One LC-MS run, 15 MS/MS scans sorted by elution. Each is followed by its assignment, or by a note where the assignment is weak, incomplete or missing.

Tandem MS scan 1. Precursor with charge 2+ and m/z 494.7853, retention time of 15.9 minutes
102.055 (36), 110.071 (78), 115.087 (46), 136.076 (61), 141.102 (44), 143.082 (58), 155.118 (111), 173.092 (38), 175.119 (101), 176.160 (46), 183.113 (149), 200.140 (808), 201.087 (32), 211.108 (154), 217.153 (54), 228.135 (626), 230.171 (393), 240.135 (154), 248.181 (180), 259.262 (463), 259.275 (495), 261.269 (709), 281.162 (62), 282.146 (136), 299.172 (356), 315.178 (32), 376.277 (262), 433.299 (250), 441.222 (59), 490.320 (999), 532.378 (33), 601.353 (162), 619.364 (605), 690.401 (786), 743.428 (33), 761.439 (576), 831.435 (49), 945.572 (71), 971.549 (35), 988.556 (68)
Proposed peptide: NLAAEGGK[+229.1629]
Conf.: secure, 99%
Runners-up: -
Fragment assignments:
m/z 102.055: E immonium
m/z 115.087: int AA-CO
m/z 143.082: int AA
m/z 173.092: int AE-CO
m/z 200.140: a2
m/z 201.087: int AE
m/z 211.108: b2-NH3
m/z 228.135: b2
m/z 230.171: tag ion
m/z 281.162: b3-H2O
m/z 282.146: b3-NH3
m/z 299.172: b3
m/z 376.277: y1
m/z 433.299: y2
m/z 490.320: y3
m/z 601.353: y4-H2O
m/z 619.364: y4
m/z 690.401: y5
m/z 743.428: y6-H2O
m/z 761.439: y6

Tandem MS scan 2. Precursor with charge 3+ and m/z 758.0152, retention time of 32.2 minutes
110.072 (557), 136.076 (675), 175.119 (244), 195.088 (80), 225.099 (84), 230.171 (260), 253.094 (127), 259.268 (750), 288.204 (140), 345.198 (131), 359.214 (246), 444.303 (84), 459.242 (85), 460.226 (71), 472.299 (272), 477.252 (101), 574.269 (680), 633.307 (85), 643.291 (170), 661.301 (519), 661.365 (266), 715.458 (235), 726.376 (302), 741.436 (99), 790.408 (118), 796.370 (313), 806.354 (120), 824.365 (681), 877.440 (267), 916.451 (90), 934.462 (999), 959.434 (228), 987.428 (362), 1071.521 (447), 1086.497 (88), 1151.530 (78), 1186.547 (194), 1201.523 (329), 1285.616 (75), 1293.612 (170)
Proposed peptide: [+229.1629]-DNN[+0.9840]SYYVDHGSEGTNITR
Conf.: favoured, 65%
Runners-up: [+229.1629]-DN[+0.9840]NSYYVDHGSEGTNITR [outside chance, 35%]
The site of the modification is ambiguous.
Fragment assignments for the first candidate:
m/z 110.072: H immonium
m/z 136.076: Y immonium
m/z 175.119: y1
m/z 195.088: int HG
m/z 225.099: int DH-CO
m/z 230.171: tag ion
m/z 253.094: int DH
m/z 345.198: b1
m/z 459.242: b2
m/z 574.269: b3
m/z 633.307: a4
m/z 643.291: b4-H2O
m/z 661.301: b4
m/z 661.365: y6
m/z 790.408: y7
m/z 796.370: a5
m/z 824.365: b5
m/z 877.440: y8
m/z 916.451: y9-H2O
m/z 934.462: y9
m/z 959.434: a6
m/z 987.428: b6
m/z 1071.521: y10
m/z 1086.497: b7
m/z 1186.547: y11
m/z 1201.523: b8
m/z 1285.616: y12

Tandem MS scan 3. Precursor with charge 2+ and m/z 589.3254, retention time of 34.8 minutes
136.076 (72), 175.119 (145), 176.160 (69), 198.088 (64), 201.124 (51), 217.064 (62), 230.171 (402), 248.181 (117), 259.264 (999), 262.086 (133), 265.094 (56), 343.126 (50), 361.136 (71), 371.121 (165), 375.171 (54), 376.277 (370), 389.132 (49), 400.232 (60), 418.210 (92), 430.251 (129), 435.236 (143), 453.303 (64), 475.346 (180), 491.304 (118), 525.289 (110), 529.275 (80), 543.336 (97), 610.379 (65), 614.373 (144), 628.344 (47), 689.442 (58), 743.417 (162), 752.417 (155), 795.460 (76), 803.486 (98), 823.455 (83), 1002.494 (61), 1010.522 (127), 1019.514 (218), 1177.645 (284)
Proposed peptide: [+229.1629]-AEIAEPYR
Conf.: secure, 99%
Runners-up: -
Fragment assignments:
m/z 136.076: Y immonium
m/z 175.119: y1
m/z 230.171: tag ion
m/z 418.210: y3-NH3
m/z 430.251: b2
m/z 435.236: y3
m/z 543.336: b3
m/z 614.373: b4
m/z 743.417: b5
m/z 1177.645: prec

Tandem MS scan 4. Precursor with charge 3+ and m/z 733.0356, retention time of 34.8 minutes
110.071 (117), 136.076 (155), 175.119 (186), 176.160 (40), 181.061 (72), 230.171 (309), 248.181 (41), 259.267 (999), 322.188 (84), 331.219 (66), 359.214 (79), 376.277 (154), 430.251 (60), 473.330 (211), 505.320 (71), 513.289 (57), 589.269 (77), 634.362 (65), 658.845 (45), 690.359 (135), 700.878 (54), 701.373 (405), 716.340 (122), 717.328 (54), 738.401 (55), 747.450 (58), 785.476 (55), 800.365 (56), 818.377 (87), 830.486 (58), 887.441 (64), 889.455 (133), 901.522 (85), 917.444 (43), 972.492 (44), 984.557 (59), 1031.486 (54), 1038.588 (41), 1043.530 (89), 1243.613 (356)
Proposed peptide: [+229.1629]-EDN[+0.9840]QTVYGM[+15.9949]QPSQPK[+229.1629]
Conf.: probable, 95%
Runners-up: -
Fragment assignments:
m/z 136.076: Y immonium
m/z 230.171: tag ion
m/z 331.219: a1
m/z 359.214: b1
m/z 376.277: y1
m/z 473.330: y2
m/z 589.269: b3
m/z 690.359: y10++
m/z 717.328: b4
m/z 785.476: y5
m/z 800.365: b5-H2O
m/z 818.377: b5
m/z 889.455: a6
m/z 917.444: b6

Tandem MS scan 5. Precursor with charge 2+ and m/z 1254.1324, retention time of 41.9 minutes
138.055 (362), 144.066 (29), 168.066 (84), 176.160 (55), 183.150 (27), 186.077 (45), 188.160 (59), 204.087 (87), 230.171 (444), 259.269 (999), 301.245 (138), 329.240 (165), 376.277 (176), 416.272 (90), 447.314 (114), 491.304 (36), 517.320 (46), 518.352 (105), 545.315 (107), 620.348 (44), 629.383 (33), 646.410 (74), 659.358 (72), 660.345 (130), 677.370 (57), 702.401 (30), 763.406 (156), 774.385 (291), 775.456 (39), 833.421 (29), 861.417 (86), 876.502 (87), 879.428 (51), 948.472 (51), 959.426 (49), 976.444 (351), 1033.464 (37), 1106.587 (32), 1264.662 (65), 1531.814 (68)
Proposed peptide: [+229.1629]-VSEN[+0.9840]NSN[+0.9840]GPIGTTETEQAAK[+229.1629]
Conf.: uncertain, 55%
Runners-up: [+229.1629]-VSENN[+0.9840]SN[+0.9840]GPIGTTETEQAAK[+229.1629] [uncertain, 45%]
The site of the modification is ambiguous.
Fragment assignments for the first candidate:
m/z 230.171: tag ion
m/z 301.245: a1
m/z 329.240: b1
m/z 376.277: y1
m/z 416.272: b2
m/z 447.314: y2
m/z 517.320: a3
m/z 518.352: y3
m/z 545.315: b3
m/z 629.383: y4-NH3
m/z 646.410: y4
m/z 660.345: b4
m/z 774.385: b5
m/z 775.456: y5
m/z 833.421: a6
m/z 861.417: b6
m/z 876.502: y6
m/z 959.426: b7-NH3
m/z 976.444: b7
m/z 1033.464: b8
m/z 1106.587: y8
m/z 1264.662: y10
m/z 1531.814: y13

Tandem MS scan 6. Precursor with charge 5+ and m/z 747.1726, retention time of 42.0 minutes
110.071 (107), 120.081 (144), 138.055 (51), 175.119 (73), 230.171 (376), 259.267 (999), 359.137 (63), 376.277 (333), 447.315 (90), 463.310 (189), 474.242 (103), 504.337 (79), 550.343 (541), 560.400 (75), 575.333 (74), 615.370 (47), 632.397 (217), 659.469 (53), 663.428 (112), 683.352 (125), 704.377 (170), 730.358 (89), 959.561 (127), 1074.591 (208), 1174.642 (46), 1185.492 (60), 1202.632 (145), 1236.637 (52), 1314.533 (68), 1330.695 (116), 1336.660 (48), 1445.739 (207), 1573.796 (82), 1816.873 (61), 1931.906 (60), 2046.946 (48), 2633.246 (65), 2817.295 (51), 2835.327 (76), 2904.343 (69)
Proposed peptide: [+229.1629]-EDQK[+229.1629]NEQN[+0.9840]QEDNN[+0.9840]DK[+229.1629]DSNSFISSK[+229.1629]
Conf.: outside chance, 30%
Runners-up: [+229.1629]-EDQK[+229.1629]NEQN[+0.9840]QEDNNDK[+229.1629]DSN[+0.9840]SFISSK[+229.1629] [outside chance, 20%]; [+229.1629]-EDQK[+229.1629]NEQN[+0.9840]QEDN[+0.9840]NDK[+229.1629]DSNSFISSK[+229.1629] [outside chance, 10%]; [+229.1629]-EDQK[+229.1629]N[+0.9840]EQNQEDNN[+0.9840]DK[+229.1629]DSNSFISSK[+229.1629] [outside chance, 10%]
The site of the modification is ambiguous.
Fragment assignments for the first candidate:
m/z 120.081: F immonium
m/z 230.171: tag ion
m/z 376.277: y1
m/z 463.310: y2
m/z 474.242: b2
m/z 550.343: y3
m/z 663.428: y4
m/z 959.561: b4
m/z 1445.739: b8
m/z 1573.796: b9
m/z 1931.906: b12
m/z 2046.946: b13
m/z 2817.295: b18-H2O
m/z 2835.327: b18
m/z 2904.343: b19-H2O

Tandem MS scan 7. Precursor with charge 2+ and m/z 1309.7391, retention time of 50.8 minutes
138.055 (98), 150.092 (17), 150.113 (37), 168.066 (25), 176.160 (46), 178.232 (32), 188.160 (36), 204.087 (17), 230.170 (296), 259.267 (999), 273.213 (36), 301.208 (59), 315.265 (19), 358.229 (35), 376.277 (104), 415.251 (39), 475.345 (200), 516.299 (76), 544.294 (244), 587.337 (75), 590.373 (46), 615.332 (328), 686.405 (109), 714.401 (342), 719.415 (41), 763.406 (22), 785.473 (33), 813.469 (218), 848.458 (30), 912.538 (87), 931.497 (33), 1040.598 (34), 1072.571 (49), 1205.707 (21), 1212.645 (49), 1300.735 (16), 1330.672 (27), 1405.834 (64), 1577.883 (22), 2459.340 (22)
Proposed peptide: [+229.1629]-AGGEAVVVQGDVTK[+229.1629]EEDVK[+229.1629] selected as M+1
Conf.: secure, 99%
Runners-up: -
Fragment assignments:
m/z 230.170: tag ion
m/z 273.213: a1
m/z 301.208: b1
m/z 358.229: b2
m/z 376.277: y1
m/z 415.251: b3
m/z 475.345: y2
m/z 516.299: a4
m/z 544.294: b4
m/z 587.337: a5
m/z 590.373: y3
m/z 615.332: b5
m/z 686.405: a6
m/z 714.401: b6
m/z 719.415: y4
m/z 785.473: a7
m/z 813.469: b7
m/z 848.458: y5
m/z 912.538: b8
m/z 1040.598: b9
m/z 1205.707: y6
m/z 1212.645: b11
m/z 1300.735: prec-NH3++
m/z 1405.834: y8
m/z 1577.883: y10

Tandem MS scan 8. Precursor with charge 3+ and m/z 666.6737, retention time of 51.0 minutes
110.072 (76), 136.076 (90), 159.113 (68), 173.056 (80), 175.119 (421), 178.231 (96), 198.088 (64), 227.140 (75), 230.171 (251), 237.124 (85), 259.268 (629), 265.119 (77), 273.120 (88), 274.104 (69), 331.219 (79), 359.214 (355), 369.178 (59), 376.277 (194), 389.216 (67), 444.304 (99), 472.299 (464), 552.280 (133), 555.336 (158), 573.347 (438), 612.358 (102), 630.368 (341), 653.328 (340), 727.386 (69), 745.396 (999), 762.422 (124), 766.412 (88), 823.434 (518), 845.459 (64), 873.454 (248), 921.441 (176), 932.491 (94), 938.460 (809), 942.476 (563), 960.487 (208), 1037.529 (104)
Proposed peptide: [+229.1629]-EITGDQSVN[+0.9840]GITYVDR selected as M+1
Conf.: probable, 90%
Runners-up: -
Fragment assignments:
m/z 136.076: Y immonium
m/z 173.056: int GD
m/z 175.119: y1
m/z 230.171: tag ion
m/z 237.124: int TY-CO
m/z 265.119: int TY
m/z 273.120: y2-NH3
m/z 274.104: int TGD
m/z 331.219: a1
m/z 359.214: b1
m/z 389.216: y3
m/z 444.304: a2
m/z 472.299: b2
m/z 552.280: y4
m/z 555.336: b3-H2O
m/z 573.347: b3
m/z 612.358: b4-H2O
m/z 630.368: b4
m/z 653.328: y5
m/z 727.386: b5-H2O
m/z 745.396: b5
m/z 766.412: y6
m/z 823.434: y7
m/z 845.459: a6
m/z 873.454: b6
m/z 921.441: y8-NH3
m/z 932.491: a7
m/z 938.460: y8
m/z 942.476: b7-H2O
m/z 960.487: b7
m/z 1037.529: y9

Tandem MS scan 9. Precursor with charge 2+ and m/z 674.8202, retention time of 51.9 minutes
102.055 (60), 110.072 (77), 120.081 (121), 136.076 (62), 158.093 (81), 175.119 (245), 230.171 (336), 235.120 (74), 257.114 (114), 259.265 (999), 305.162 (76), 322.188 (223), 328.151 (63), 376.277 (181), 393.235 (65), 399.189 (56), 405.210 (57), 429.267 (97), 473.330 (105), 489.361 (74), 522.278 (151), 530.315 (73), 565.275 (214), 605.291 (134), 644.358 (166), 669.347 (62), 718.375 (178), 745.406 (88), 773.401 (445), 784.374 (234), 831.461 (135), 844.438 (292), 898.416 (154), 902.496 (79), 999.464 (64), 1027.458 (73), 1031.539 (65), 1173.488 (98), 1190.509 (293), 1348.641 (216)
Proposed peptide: [+229.1629]-YEFN[+0.9840]NEFR
Conf.: secure, 99%
Runners-up: -
Fragment assignments:
m/z 102.055: E immonium
m/z 120.081: F immonium
m/z 136.076: Y immonium
m/z 158.093: y1-NH3
m/z 175.119: y1
m/z 230.171: tag ion
m/z 305.162: y2-NH3
m/z 322.188: y2
m/z 393.235: b1
m/z 522.278: b2
m/z 565.275: y4
m/z 669.347: b3
m/z 784.374: b4
m/z 898.416: b5
m/z 999.464: a6
m/z 1027.458: b6
m/z 1348.641: prec

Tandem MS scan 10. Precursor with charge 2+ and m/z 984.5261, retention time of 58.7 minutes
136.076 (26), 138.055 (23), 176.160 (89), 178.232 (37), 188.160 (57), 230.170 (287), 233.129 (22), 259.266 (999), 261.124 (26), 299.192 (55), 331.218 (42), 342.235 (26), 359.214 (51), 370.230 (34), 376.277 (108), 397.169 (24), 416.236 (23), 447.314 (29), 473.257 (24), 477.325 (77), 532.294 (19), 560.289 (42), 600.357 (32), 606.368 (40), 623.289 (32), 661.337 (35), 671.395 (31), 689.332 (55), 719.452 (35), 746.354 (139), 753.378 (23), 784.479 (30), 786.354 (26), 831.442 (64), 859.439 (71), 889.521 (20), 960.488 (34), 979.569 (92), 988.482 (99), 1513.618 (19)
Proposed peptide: [+229.1629]-EGGSEGIEPYLETK[+229.1629] selected as M+1
Conf.: secure, 99%
Runners-up: -
Fragment assignments:
m/z 136.076: Y immonium
m/z 230.170: tag ion
m/z 331.218: a1
m/z 359.214: b1
m/z 376.277: y1
m/z 416.236: b2
m/z 473.257: b3
m/z 477.325: y2
m/z 532.294: a4
m/z 560.289: b4
m/z 606.368: y3
m/z 661.337: a5
m/z 689.332: b5
m/z 719.452: y4
m/z 746.354: b6
m/z 831.442: a7
m/z 859.439: b7
m/z 960.488: a8
m/z 979.569: y6
m/z 988.482: b8

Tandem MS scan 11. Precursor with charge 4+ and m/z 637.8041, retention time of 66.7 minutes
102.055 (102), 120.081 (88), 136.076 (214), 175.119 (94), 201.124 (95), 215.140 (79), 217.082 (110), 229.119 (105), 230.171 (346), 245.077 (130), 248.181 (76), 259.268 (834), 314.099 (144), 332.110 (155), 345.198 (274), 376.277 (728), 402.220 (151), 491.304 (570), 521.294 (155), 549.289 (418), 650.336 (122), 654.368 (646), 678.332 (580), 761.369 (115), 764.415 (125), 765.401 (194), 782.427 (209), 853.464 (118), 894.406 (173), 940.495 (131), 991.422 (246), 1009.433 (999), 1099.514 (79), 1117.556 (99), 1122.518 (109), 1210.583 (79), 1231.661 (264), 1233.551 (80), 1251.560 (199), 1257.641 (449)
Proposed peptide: [+229.1629]-N[+0.9840]GFETDDLEIDESAQYDK[+229.1629]
Conf.: secure, 99%
Runners-up: -
Fragment assignments:
m/z 102.055: E immonium
m/z 120.081: F immonium
m/z 136.076: Y immonium
m/z 201.124: int DL-CO
m/z 217.082: int TD
m/z 229.119: int DL
m/z 230.171: tag ion
m/z 245.077: int DE
m/z 314.099: int TDD-H2O
m/z 332.110: int TDD
m/z 345.198: b1
m/z 376.277: y1
m/z 402.220: b2
m/z 491.304: y2
m/z 521.294: a3
m/z 549.289: b3
m/z 650.336: a4
m/z 654.368: y3
m/z 678.332: b4
m/z 761.369: b5-H2O
m/z 764.415: y4-H2O
m/z 765.401: y4-NH3
m/z 782.427: y4
m/z 853.464: y5
m/z 894.406: b6
m/z 940.495: y6
m/z 991.422: b7-H2O
m/z 1009.433: b7
m/z 1122.518: b8
m/z 1233.551: b9-H2O
m/z 1251.560: b9

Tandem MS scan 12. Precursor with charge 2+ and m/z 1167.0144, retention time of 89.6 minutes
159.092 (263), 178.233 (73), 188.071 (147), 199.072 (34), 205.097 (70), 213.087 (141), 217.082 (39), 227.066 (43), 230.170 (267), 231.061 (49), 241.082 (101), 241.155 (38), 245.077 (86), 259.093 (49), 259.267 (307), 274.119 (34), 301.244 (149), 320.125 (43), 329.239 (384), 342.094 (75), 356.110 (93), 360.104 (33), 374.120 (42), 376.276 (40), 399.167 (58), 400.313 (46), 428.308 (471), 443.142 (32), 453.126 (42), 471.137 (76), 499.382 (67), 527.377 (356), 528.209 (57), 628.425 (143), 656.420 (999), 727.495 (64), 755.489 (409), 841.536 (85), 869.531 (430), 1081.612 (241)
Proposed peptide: [+229.1629]-VVVEVNPDWEEDDEEDW
Conf.: secure, 99%
Runners-up: -
Fragment assignments:
m/z 159.092: W immonium
m/z 205.097: y1
m/z 213.087: int PD
m/z 217.082: int ED-CO
m/z 227.066: int ED-H2O
m/z 230.170: tag ion
m/z 231.061: int DD
m/z 241.082: int EE-H2O
m/z 245.077: int ED
m/z 259.093: int EE
m/z 301.244: a1
m/z 320.125: y2
m/z 329.239: b1
m/z 342.094: int EDD-H2O
m/z 356.110: int EED-H2O
m/z 360.104: int EDD
m/z 374.120: int EED
m/z 399.167: int PDW
m/z 400.313: a2
m/z 428.308: b2
m/z 499.382: a3
m/z 527.377: b3
m/z 528.209: int PDWE
m/z 628.425: a4
m/z 656.420: b4
m/z 727.495: a5
m/z 755.489: b5
m/z 841.536: a6
m/z 869.531: b6
m/z 1081.612: b8

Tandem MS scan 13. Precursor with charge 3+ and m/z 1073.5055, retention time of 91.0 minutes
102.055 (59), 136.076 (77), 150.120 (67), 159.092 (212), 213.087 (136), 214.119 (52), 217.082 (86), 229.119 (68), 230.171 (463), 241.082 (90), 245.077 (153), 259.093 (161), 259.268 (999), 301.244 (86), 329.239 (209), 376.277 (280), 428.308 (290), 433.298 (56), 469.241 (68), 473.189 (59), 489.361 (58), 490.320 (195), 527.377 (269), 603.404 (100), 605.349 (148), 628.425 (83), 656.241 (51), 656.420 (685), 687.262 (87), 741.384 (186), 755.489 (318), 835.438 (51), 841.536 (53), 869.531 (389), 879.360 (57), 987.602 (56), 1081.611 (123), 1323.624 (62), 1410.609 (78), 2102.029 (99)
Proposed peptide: [+229.1629]-DIFNM[+15.9949]NDEGEPASN[+0.9840]VIYDLTEN[+0.9840]NK[+229.1629]
Conf.: uncertain, 45%
Runners-up: [+229.1629]-DIFNM[+15.9949]NDEGEPASNVIYDLTEN[+0.9840]NK[+229.1629] selected as M+1 [outside chance, 5%]
A deamidated peptide is hard to tell from a heavier isotope of the unmodified one.
Fragment assignments for the first candidate:
m/z 102.055: E immonium
m/z 136.076: Y immonium
m/z 230.171: tag ion
m/z 376.277: y1
m/z 490.320: y2
m/z 605.349: b3
m/z 835.438: y5
m/z 1410.609: b10

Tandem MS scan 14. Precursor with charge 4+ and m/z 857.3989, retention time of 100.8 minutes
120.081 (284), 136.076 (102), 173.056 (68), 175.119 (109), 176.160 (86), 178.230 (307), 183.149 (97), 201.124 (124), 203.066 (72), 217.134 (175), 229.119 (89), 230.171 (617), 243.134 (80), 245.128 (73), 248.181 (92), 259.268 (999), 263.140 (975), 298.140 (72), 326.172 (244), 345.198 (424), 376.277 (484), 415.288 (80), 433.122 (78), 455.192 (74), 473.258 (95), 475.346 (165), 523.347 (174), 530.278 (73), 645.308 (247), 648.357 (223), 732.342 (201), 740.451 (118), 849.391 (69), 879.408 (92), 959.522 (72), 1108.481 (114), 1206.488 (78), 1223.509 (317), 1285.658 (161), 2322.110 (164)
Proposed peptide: [+229.1629]-N[+0.9840]QGNSFNDDPFANDGK[+229.1629]PIDISDDDLPF
Conf.: uncertain, 60%
Runners-up: -
Fragment assignments:
m/z 120.081: F immonium
m/z 230.171: tag ion
m/z 245.128: y2-H2O
m/z 263.140: y2
m/z 326.172: int PID
m/z 345.198: b1
m/z 433.122: int SDDD
m/z 473.258: b2
m/z 530.278: b3

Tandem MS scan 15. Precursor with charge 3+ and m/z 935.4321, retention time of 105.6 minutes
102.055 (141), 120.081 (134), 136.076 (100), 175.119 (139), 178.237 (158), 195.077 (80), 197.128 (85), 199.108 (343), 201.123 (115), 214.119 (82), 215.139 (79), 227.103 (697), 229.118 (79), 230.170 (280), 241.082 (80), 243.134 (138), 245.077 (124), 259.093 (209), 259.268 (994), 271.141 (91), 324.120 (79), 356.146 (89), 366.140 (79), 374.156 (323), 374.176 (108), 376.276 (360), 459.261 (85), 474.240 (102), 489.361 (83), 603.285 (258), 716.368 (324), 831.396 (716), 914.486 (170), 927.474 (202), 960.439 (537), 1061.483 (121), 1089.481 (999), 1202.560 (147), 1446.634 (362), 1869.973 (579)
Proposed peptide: [+229.1629]-EDELDEELEDINPEFLVGDPEE
Conf.: probable, 90%
Runners-up: -
Fragment assignments:
m/z 102.055: E immonium
m/z 120.081: F immonium
m/z 199.108: int PE-CO
m/z 201.123: int LD-CO
m/z 215.139: int EL-CO
m/z 227.103: int PE
m/z 229.118: int LD
m/z 230.170: tag ion
m/z 243.134: int EL
m/z 245.077: int DE
m/z 259.093: y2-H2O
m/z 356.146: y3-H2O
m/z 374.156: y3
m/z 474.240: b2
m/z 603.285: b3
m/z 716.368: b4
m/z 831.396: b5
m/z 960.439: b6
m/z 1061.483: a7
m/z 1089.481: b7
m/z 1202.560: b8
m/z 1446.634: b10

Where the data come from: The sample material stems from Bacillus subtilis PY79. Sample details: strain: PY79; material: mature spores; extract: high pH reversed-phase peptide fraction; fraction: 1. The peptides come from proteins digested with trypsin. These spectra were measured on Orbitrap Fusion.